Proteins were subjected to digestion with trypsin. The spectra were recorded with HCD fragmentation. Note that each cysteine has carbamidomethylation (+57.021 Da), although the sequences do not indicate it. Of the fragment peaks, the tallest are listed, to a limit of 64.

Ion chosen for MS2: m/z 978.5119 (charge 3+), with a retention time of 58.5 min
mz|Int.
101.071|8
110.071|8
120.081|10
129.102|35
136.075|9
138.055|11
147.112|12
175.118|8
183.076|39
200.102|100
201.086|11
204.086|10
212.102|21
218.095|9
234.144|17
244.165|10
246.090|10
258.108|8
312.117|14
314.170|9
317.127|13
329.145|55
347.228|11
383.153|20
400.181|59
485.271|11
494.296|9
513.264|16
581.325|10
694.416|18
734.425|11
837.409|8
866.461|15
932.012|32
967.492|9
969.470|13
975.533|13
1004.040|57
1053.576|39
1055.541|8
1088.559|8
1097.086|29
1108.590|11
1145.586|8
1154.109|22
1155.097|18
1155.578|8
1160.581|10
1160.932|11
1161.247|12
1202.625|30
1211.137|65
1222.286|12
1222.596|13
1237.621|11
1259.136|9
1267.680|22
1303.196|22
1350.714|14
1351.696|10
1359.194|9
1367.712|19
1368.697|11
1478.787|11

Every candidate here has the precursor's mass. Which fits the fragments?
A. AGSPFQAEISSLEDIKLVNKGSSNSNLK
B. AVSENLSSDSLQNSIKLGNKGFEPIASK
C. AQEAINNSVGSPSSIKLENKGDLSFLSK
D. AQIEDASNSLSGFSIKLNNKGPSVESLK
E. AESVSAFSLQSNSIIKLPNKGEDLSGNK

C (AQEAINNSVGSPSSIKLENKGDLSFLSK). Tally of matched b and y ions: 2 for A, 5 for B, 23 for C, 4 for D and 2 for E.

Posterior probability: 99%
Assigned peaks: {"y1": 147.11, "y2": 234.14, "y3": 347.23, "y4": 494.30, "y5": 581.33, "y6": 694.42, "y8": 866.46, "y10": 1108.59, "y12": 1350.71, "y17^2+": 932.01, "y18^2+": 975.53, "y19^2+": 1004.04, "y20^2+": 1053.58, "y21^2+": 1097.09, "y22^2+": 1154.11, "y23^2+": 1211.14, "y24^2+": 1267.68, "y25^2+": 1303.20, "y26^2+": 1367.71, "b2": 200.10, "b3": 329.15, "b4": 400.18, "b5": 513.26, "y1-18": 129.10, "y22-17^2+": 1145.59, "y23-17^2+": 1202.63, "y26-17^2+": 1359.19, "b2-17": 183.08, "b3-17": 312.12, "b4-17": 383.15, "a5": 485.27, "internal EA": 201.09, "internal QE": 258.11, "internal EAI": 314.17, "immonium Q": 101.07, "immonium F": 120.08}